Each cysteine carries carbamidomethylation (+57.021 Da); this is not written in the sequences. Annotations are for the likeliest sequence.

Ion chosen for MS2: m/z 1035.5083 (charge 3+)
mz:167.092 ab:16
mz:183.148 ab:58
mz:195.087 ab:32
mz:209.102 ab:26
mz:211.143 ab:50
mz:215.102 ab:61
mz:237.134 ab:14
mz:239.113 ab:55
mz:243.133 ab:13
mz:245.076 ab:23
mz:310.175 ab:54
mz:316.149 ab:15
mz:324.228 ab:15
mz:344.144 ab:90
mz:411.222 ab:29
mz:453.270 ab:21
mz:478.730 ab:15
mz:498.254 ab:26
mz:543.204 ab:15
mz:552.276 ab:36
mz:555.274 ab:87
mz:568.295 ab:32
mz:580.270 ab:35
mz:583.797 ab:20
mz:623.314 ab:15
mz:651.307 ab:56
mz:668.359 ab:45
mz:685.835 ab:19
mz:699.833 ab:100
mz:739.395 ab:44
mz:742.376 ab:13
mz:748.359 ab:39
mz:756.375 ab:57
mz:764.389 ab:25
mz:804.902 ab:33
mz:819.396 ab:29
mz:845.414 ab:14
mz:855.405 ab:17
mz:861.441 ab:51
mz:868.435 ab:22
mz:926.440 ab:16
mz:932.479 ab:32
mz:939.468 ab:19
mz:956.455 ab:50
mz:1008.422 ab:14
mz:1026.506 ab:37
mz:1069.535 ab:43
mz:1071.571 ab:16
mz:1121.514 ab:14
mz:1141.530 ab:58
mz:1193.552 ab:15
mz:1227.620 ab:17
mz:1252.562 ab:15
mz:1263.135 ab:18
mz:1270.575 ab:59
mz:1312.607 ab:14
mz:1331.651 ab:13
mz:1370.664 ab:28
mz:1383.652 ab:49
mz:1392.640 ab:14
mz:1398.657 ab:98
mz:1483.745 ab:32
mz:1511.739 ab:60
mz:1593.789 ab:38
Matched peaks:
* 310.175 = y2
* 411.222 = y3
* 498.254 = y4
* 555.274 = y5
* 668.359 = y6
* 739.395 = y7
* 868.435 = y8
* 939.468 = y9
* 1026.506 = y10
* 1141.530 = y11
* 1270.575 = y12
* 1383.652 = y13
* 1593.789 = y15
* 1227.620 = y22^2
* 1263.135 = y23^2
* 215.102 = b2
* 344.144 = b3
* 580.270 = b5
* 651.307 = b6
* 764.389 = b7
* 1398.657 = b12
* 699.833 = b12^2
* 1511.739 = b13
* 756.375 = b13^2
* 804.902 = b14^2
* 861.441 = b15^2
* 1252.562 = y12-18
* 1069.535 = y19-17^2
* 316.149 = a3
* 552.276 = a5
* 623.314 = a6
* 1370.664 = a12
* 1483.745 = a13
* 183.148 = IP-28 internal
* 209.102 = HA internal
* 211.143 = IP internal
* 237.134 = VH internal
* 243.133 = EI internal
* 245.076 = DE internal
* 324.228 = IPI internal
* 453.270 = EIPI internal
* 568.295 = PIIED internal
Plausible peptides:
* VDEVHAIADRYEIPIIEDSAEALGSTYK [confident, 99%]
PTMs: none; Formula: C137H214N34O48; Theoretical neutral mass: 3103.5350 Da; Mass error: -10.3 ppm; Cleavages seen: 20 of 27; Protein's organism: Flavobacterium johnsoniae; Observed mass: 3103.503 Da

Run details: Sampled organism(s): Flavobacterium johnsoniae UW101. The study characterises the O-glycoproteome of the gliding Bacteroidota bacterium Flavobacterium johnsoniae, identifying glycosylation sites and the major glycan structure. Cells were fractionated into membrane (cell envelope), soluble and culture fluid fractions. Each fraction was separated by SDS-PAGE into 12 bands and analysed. The sample: strain: UW101; material: soluble fraction; extract: SDS-PAGE gel bands, trypsin digest. The peptides result from digestion with trypsin. These spectra were measured on Orbitrap Fusion Lumos.